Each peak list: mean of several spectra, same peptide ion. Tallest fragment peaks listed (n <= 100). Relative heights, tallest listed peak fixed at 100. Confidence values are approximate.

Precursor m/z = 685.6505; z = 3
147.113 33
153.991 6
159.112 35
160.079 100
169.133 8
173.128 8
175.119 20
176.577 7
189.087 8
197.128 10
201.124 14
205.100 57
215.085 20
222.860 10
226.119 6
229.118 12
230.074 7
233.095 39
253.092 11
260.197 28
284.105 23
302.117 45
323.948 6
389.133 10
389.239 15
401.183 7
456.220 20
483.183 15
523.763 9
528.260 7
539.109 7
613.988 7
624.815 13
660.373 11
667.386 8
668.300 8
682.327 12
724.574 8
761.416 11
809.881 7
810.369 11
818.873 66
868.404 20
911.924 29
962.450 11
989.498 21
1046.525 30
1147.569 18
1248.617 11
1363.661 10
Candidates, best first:
#1 MTSVGSQ[+0.9840]DTTGPMTRDELK (0.99)
Elemental formula: C82H139N23O34S2
Intensity explained: 60%
Protein's organism: Escherichia coli
Stretches of unproven order: G5-Q7, P12-M13, R15-D16
Fragment matches: {"147.113": "y1", "189.087": "internal TS", "205.100": "a2", "215.085": "b2-18", "233.095": "b2", "260.197": "y2", "302.117": "b3-18", "389.133": "internal GSQ[+0.9840]D", "389.239": "y3", "401.183": "b4-18", "523.763": "y9^2", "624.815": "y11^2", "660.373": "y5", "682.327": "y12^2", "761.416": "y6", "809.881": "y15-18^2", "810.369": "y15-17^2", "818.873": "y15^2", "868.404": "y16^2", "911.924": "y17^2", "962.450": "y18^2", "989.498": "y8", "1046.525": "y9", "1147.569": "y10", "1248.617": "y11", "1363.661": "y12"}

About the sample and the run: Species sampled: Escherichia coli. Fragmentation technique: HCD.